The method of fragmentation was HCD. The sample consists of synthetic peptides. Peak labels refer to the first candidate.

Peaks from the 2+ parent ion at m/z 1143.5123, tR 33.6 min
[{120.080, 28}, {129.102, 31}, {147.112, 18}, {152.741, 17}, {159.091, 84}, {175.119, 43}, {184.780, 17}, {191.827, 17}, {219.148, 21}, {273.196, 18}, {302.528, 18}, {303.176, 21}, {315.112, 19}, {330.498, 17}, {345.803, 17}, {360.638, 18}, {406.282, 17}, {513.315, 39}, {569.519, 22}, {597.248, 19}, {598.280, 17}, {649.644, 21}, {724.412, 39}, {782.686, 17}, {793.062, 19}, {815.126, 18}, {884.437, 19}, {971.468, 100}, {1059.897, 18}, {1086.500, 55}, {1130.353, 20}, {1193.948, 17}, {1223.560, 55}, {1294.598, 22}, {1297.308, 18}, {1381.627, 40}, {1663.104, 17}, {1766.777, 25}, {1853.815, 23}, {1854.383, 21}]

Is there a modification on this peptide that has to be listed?
Yes, it carries carbamidomethylation on C7 and carbamidomethylation on C14.

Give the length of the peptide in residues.
Residue count: 20.

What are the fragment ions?
| m/z | ion |
|---|---|
| 120.08 | Imm-F |
| 159.09 | Imm-W |
| 175.12 | y1 |
| 219.15 | a2 |
| 303.18 | y2 |
| 315.11 | internal GPC(cam) |
| 513.32 | y4 |
| 724.41 | y6 |
| 884.44 | y7 |
| 971.47 | y8 |
| 1086.50 | y9 |
| 1223.56 | y10 |
| 1294.60 | y11 |
| 1381.63 | y12 |
| 1766.78 | y16 |
| 1853.82 | y17 |

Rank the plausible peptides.
VFWSGPC(cam)ASAHDSC(cam)PNPIQR, 99%

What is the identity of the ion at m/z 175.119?
That's y1 at m/z 175.119, in other words the last residue (R), charge 1+.